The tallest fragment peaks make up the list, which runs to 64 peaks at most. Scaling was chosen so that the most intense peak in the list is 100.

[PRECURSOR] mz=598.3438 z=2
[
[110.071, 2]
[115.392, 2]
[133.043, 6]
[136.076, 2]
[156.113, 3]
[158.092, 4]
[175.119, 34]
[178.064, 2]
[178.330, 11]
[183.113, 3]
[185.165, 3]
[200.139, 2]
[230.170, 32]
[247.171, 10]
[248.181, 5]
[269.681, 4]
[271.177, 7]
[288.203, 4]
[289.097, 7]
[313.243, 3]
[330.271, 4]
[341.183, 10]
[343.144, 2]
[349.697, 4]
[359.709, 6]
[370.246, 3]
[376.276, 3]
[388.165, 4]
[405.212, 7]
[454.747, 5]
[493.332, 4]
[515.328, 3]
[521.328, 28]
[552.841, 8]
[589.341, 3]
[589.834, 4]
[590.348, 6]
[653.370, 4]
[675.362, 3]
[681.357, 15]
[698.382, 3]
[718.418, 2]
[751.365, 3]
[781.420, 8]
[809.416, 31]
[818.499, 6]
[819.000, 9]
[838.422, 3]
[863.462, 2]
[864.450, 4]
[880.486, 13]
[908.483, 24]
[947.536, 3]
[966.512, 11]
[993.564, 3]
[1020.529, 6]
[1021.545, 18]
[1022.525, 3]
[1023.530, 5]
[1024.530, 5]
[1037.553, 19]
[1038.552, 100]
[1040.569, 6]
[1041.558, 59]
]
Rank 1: K[+229.1629]YC[+57.0215]QVIR
Confidence: 75%
Precursor neutral mass: 1194.673 Da
Assigned peaks:
175.119: y1
230.170: tag ion
809.416: b4
521.328: b2
908.483: b5
681.357: b3
880.486: a5
781.420: a4
405.212: b4^2
271.177: y2-NH3
133.043: imm. C(cam)
454.747: b5^2
330.271: a1
493.332: a2
589.834: precursor-NH3^2
288.203: y2
388.165: internal-C[+57.0215]QV
158.092: y1-NH3
589.341: precursor-H2O^2
675.362: y5
838.422: y6
515.328: y4
370.246: y3-NH3
136.076: imm. Y

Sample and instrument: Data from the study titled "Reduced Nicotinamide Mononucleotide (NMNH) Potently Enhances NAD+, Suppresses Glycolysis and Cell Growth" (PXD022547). The biological source of the sample is Homo sapiens. Sample details: material: cultured cells. Digestion protease: trypsin. Data were collected with HCD fragmentation on Orbitrap Fusion Lumos.